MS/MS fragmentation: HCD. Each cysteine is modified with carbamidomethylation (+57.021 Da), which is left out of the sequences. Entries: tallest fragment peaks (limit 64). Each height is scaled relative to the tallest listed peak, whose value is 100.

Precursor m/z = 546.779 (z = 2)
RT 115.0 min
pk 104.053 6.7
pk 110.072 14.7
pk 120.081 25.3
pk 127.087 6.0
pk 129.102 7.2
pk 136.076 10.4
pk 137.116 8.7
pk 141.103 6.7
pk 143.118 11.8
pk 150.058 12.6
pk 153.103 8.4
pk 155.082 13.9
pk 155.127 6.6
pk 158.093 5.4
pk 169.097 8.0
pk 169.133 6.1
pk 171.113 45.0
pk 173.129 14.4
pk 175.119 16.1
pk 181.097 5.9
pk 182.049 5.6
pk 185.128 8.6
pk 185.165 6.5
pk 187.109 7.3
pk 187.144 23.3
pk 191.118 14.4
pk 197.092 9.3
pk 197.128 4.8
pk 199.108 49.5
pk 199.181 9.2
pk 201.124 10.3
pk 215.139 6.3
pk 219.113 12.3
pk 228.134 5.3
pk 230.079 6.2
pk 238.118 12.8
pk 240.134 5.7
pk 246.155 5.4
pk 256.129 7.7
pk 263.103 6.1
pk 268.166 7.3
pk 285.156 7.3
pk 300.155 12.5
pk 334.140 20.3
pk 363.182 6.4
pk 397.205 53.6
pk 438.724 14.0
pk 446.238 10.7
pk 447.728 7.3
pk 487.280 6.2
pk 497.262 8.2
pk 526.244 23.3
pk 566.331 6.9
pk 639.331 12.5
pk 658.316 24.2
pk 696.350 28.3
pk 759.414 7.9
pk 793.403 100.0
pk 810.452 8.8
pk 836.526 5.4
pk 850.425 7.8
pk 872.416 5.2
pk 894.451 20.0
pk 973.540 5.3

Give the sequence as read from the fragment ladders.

Precursor at m/z 546.779 and 2+, hence neutral mass 1091.543 Da.

Stepping through the y ions from the C-terminus, beginning from water plus a proton (19.018):
y1 175.119: +156.101 = R
y3 363.182: +188.063 = a gap (could be G + M, or S + T, in either order)
y4 526.244: +163.062 = Y
y5 639.331: +113.087 = L/I
y6 696.350: +57.019 = G
y7 793.403: +97.053 = P
y8 894.451: +101.048 = T
What remains between the final y ion and the whole peptide (MH+)? 198.10 = a gap (could be P + T, in either order)

Reading the b ions from the N-terminus, with a proton (1.007) as the start:
b2 199.108: +198.101 = a gap (could be P + T, in either order)
b3 300.155: +101.047 = T
b4 397.205: +97.050 = P

From these steps alone: [gap 198.101]TPGLY[gap 188.063]R. Any L could be I.

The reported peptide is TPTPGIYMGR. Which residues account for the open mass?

- TP: calculated 198.100, observed 198.101
- MG: calculated 188.062, observed 188.063
Its calculated mass is 1091.543 Da, and the precursor gives 1091.543.

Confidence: almost certain
Fragment ions: M immonium 104.05; internal PG-28 127.09; Y immonium 136.08; internal PG 155.08; y1-17 158.09; a2 171.11; y1 175.12; b2-18 181.10; b2 199.11; internal TPG-18 238.12; internal TPG 256.13; internal PGI 268.17; b3 300.16; y3 363.18; b4 397.21; y8-18^2+ 438.72; y8^2+ 447.73; y4 526.24; y5 639.33; y6 696.35; y7 793.40; y8 894.45